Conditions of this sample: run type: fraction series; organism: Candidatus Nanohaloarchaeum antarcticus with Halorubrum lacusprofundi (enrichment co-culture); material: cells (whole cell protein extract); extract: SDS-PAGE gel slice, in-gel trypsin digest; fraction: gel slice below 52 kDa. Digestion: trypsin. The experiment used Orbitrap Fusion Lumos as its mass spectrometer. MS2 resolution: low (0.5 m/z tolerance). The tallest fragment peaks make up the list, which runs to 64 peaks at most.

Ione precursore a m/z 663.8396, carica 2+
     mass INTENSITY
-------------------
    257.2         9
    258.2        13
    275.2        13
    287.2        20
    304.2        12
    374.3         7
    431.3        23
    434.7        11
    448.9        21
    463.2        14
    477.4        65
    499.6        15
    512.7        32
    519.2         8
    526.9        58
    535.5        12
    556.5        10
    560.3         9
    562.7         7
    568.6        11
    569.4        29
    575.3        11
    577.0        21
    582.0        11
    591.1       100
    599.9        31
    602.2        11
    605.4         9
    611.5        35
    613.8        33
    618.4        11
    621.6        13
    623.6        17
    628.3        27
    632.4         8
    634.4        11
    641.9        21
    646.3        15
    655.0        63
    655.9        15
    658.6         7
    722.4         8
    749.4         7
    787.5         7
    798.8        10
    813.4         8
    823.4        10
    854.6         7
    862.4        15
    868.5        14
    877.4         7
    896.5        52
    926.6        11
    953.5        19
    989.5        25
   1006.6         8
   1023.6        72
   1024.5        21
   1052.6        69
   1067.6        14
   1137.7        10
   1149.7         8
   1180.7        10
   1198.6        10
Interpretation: FRPC[+57.0215]TPHGVQK [0.99]
Mods: carbamidomethylation on C4 | Elemental formula: C58H91N19O15S | Precursor mass error: -1.2 ppm | Explained intensity: 49% | Bonds covered: 6 of 10 | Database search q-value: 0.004 | Neutral mass: 1325.665 Da | Residues the ladder does not order: F1-R2, C4-H7
Fragment ions: y2-H2O 257.2; y2-NH3 258.2; y2 275.2; b2-NH3 287.2; b2 304.2; y3 374.3; y4 431.3; b7++ 448.9; b8++ 477.4; y9++ 512.7; b9++ 526.9; a5 634.4; p-H2O++ 655.0; y7-NH3 749.4; a7 868.5; b7 896.5; y8 926.6; b8 953.5; y9-NH3 1006.6; y9 1023.6; y9 iso1 1024.5; b9 1052.6; b10 1180.7